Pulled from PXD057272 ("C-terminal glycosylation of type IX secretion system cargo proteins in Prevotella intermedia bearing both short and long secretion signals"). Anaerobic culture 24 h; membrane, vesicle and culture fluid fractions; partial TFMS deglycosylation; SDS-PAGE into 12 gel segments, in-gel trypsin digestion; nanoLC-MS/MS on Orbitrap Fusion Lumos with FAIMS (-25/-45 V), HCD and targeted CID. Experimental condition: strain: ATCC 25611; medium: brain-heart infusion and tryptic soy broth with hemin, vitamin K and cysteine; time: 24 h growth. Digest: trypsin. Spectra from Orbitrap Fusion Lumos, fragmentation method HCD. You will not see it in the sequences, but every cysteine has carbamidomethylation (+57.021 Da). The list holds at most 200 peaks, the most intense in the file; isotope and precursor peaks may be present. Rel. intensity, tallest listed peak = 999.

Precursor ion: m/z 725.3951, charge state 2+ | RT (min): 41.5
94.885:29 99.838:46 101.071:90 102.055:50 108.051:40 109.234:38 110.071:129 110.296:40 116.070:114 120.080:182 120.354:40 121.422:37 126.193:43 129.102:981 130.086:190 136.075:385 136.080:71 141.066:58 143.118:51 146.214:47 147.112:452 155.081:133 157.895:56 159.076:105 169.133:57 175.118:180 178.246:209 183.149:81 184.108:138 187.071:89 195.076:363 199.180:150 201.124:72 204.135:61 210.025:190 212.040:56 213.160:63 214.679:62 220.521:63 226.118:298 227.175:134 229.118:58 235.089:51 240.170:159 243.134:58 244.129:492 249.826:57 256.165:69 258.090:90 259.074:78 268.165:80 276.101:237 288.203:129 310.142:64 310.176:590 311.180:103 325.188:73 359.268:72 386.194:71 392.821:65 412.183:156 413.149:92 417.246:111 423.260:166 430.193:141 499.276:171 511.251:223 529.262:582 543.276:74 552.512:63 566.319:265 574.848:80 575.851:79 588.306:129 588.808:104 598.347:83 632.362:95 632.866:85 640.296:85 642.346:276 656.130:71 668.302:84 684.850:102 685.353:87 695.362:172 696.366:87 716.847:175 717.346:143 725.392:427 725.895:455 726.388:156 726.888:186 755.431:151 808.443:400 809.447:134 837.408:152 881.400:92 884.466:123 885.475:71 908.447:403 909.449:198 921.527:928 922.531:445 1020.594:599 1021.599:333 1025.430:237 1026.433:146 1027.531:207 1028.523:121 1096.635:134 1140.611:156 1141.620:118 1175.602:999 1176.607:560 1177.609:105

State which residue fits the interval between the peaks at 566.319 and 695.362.
Gap 129.043: glutamate (E), residue mass 129.043.

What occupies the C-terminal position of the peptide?
Residue: lysine (K).

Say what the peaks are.
y1 +K at 147.112, y2 +Y at 310.176, y3 +I at 423.260, y4 +E(+14.02) at 566.319, y5 +E at 695.362, y6 +L at 808.443, y7 +L at 921.527, y8 +V at 1020.594, y9^2+ +K at 574.848, y10^2+ +D at 632.362, b2 +GE at 187.071, b4 +DK at 430.193, b5 +V at 529.262, b6 +L at 642.346, b7 +L at 755.431, b8 +E at 884.466, b9 +E(+14.02) at 1027.531, b10 +I at 1140.611, y1-18 at 129.102, y1-17 at 130.086, b4-18 at 412.183, b5-18 at 511.251, a2 at 159.076, precursor^2+ at 725.392, internal LL-28 at 199.180, internal VL at 213.160, internal LL at 227.175, internal LE at 243.134, internal DK at 244.129, internal LEE(+14.02) at 386.194, internal LLEE(+14.02) at 499.276, Imm-E at 102.055, Imm-Y at 136.075, y2 iso1 at 311.180, y10^2+ iso1 at 632.866, y5 iso1 at 696.366, precursor^2+ iso1 at 725.895, y6 iso1 at 809.447, b8 iso1 at 885.475, y7 iso1 at 922.531, y8 iso1 at 1021.599, b10 iso1 at 1141.620

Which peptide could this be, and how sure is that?
GEDKVLLEE(+14.02)IYK (90%)

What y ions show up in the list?
y1, y2, y3, y4, y5, y6, y7, y8, y9 and y10.

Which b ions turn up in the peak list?
b2, b4, b5, b6, b7, b8, b9 and b10.

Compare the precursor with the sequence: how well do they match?
Since the calculated m/z is 725.3954, the error works out to -0.4 ppm.

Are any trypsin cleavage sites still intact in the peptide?
1, on the C-terminal side of K4.